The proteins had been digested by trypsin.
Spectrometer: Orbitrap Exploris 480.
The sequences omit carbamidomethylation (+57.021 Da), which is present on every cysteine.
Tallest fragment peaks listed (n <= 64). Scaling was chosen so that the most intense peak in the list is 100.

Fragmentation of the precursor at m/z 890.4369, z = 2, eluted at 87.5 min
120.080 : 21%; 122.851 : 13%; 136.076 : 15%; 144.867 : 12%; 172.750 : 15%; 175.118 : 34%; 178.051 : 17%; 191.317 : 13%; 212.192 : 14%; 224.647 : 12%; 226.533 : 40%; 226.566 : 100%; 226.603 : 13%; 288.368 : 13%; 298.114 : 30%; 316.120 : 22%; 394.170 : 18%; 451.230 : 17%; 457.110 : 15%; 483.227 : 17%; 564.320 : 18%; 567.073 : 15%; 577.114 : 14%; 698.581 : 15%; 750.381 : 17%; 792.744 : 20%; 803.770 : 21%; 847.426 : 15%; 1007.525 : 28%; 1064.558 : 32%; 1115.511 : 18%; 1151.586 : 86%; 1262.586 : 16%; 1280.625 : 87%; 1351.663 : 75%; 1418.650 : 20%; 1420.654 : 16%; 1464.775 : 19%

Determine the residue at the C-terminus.
R, that is, arginine.

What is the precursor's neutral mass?
Subtract 1.00728 from the m/z and multiply the result by 2: 1778.859 Da.

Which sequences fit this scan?
1. NGGSLAESGSVAWIFER 99%

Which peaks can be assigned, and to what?
120.080 -> F immonium, 175.118 -> y1, 298.114 -> b4-H2O, 316.120 -> b4, 451.230 -> y3, 483.227 -> b6-NH3, 564.320 -> y4, 750.381 -> y5, 1007.525 -> y8, 1064.558 -> y9, 1151.586 -> y10, 1280.625 -> y11, 1351.663 -> y12, 1464.775 -> y13

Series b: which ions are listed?
b4.

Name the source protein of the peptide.
Probable transcriptional regulatory protein CBS1_04450 (CBS1_04450, A0ABX5QRP6), residues 120 to 136.

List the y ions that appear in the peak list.
y1, y3, y4, y5, y8, y9, y10, y11, y12 and y13.